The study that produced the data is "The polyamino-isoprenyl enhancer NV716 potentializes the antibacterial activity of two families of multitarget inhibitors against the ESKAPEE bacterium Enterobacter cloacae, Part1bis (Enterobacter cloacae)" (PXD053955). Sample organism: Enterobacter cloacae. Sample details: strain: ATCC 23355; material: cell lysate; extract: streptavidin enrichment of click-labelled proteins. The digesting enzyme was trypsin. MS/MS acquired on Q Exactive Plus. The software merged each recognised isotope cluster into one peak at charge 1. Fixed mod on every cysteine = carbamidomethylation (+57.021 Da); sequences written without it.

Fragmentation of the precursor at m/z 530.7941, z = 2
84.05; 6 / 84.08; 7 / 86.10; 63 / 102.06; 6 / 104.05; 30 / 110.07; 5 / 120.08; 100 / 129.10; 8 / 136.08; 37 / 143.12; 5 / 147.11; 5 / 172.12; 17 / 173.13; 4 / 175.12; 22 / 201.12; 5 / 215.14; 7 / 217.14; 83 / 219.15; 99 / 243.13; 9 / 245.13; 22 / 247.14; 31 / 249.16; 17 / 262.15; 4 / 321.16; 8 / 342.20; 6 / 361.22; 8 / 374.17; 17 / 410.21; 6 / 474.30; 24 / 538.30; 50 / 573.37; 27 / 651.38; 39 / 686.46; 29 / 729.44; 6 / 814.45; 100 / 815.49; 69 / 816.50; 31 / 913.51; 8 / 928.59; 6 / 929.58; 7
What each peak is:
y1+ +R	175.12
y4+ +SLY	538.30
y5+ +I	651.38
y6+ +Y	814.45
y7+ +V	913.51
b2+ +FV	247.14
b3+ +Y	410.21
y2-NH3+	321.16
a2+	219.15
int IS-CO	173.13
int IS	201.12
Imm-L/I	86.10
Imm-F	120.08
Imm-Y	136.08
Candidate peptides: {"FVYISLYR": 0.99}
Mods: none; Elemental formula: C53H77N11O12; Calculated mass: 1059.5753 Da; Intensity explained: 55%; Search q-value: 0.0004